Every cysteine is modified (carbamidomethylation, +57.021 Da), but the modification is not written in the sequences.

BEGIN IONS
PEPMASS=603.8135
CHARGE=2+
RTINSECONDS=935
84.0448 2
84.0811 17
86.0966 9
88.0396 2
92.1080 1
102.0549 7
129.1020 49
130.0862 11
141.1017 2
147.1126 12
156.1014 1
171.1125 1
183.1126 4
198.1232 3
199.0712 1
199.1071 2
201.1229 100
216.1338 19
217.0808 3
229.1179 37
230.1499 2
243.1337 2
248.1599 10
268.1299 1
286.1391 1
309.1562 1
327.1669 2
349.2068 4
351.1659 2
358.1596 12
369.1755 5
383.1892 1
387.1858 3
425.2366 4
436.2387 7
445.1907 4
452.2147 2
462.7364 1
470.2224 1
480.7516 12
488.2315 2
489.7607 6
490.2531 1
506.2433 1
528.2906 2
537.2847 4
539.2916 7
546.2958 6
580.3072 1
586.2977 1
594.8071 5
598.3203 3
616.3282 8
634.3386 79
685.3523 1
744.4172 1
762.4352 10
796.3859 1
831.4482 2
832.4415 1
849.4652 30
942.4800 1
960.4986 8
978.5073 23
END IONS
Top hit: DLESKPTSTTK (prob. 99%)
Calculated mass: 1205.6139 Da | Explained intensity: 92% | Cleavages seen: 10 of 10 | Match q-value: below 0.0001 | Protein match: Microtubule-associated protein futsch,Electromotor neuron-associated protein 2 (MEDL_48354, A0A8S3TQ29) | Species: Mytilus edulis | Stretches of unproven order: none
Ions assigned:
84.0448,immonium E-H2O
84.0811,immonium K-NH3
86.0966,immonium L/I
88.0396,a1
102.0549,immonium E
129.1020,y1-H2O
130.0862,y1-NH3
147.1126,y1
171.1125,internal PT-CO
198.1232,internal SK-H2O
199.0712,internal ES-H2O
199.1071,internal PT
201.1229,a2
216.1338,internal SK
217.0808,internal ES
229.1179,b2
230.1499,y2-H2O
243.1337,internal LE
248.1599,y2
268.1299,internal PTS-H2O
286.1391,internal PTS
309.1562,y6-NH3^2+
349.2068,y3
358.1596,b3
387.1858,internal PTST
425.2366,y8^2+
436.2387,y4
445.1907,b4
480.7516,y9-H2O^2+
488.2315,internal PTSTT
489.7607,y9^2+
537.2847,y5
546.2958,y10^2+
594.8071,prec-H2O^2+
616.3282,y6-H2O
634.3386,y6
744.4172,y7-H2O
762.4352,y7
831.4482,y8-H2O
832.4415,y8-NH3
849.4652,y8
960.4986,y9-H2O
978.5073,y9

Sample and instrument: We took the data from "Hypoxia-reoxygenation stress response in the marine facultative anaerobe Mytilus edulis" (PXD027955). Material from Mytilus edulis was analysed. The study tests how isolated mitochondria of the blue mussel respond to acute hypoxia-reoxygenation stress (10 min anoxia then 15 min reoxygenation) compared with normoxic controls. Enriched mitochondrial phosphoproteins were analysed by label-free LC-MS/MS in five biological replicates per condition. Sample conditions: material: digestive gland mitochondria; extract: phosphoprotein enrichment; treatment: hypoxia-reoxygenation (10 min anoxia, 15 min reoxygenation). enzyme=trypsin. Acquired on Q Exactive.